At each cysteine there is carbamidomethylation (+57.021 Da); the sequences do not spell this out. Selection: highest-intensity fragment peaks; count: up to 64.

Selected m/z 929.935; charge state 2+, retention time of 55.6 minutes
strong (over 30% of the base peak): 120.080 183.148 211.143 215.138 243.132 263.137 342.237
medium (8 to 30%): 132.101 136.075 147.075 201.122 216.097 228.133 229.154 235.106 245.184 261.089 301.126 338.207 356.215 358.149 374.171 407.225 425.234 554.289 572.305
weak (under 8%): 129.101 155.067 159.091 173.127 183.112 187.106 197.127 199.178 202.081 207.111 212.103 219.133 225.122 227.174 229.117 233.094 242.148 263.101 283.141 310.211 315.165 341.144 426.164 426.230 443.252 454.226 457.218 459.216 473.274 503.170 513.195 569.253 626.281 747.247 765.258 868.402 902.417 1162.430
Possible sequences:
- ELLSFYDFDGDNTPII	0.90
Modified residues: none; Molecular formula: C86H123N17O29; Calculated mass: 1857.8673 Da; Explained intensity: 36%; Bond coverage: 6 of 15; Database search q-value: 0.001; Observed mass: 1857.855 Da; Termini: one end was not made by the enzyme
Matched peaks: 120.080 [imm(F)], 132.101 [y(1)], 136.075 [imm(Y)], 215.138 [a(2)], 225.122 [b(2)-H2O], 227.174 [y(2)-H2O], 243.132 [b(2)], 245.184 [y(2)], 338.207 [b(3)-H2O], 342.237 [y(3)], 356.215 [b(3)], 425.234 [b(4)-H2O], 426.164 [internal FYD], 426.230 [internal NTPI], 513.195 [internal SFYD], 572.305 [b(5)-H2O], 868.402 [b(7)]

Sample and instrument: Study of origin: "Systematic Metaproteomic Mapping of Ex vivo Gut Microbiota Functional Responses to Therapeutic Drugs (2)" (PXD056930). Experimental condition: organism: human gut metagenome; material: feces (ex vivo cultured gut microbiota). Digestion enzyme: trypsin. Acquisition: HCD on Orbitrap Exploris 480.